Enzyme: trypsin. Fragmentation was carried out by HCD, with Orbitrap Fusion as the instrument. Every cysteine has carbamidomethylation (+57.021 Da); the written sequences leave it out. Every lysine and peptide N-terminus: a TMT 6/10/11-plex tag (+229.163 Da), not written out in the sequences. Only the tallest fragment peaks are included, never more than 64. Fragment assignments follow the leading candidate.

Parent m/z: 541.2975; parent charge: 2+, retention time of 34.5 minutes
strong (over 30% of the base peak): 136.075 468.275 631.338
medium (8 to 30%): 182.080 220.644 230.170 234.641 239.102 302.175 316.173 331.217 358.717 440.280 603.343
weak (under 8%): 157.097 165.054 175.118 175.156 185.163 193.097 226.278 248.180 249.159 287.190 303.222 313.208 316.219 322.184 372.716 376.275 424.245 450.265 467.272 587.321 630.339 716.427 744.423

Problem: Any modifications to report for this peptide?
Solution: Modifications to report: none.

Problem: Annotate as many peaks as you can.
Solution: 182.080 [y1 +Y]; 239.102 [y2 +G]; 331.217 [b1 +T]; 468.275 [b2 +H]; 631.338 [b3 +Y]; 744.423 [b4 +I]; 372.716 [b4^2]; 450.265 [b2-H2O]; 303.222 [a1]; 440.280 [a2]; 603.343 [a3]; 716.427 [a4]; 157.097 [internal-VG]; 136.075 [immonium Y]; 230.170 [tag ion]

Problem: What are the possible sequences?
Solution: THYIVGY
Conf.: secure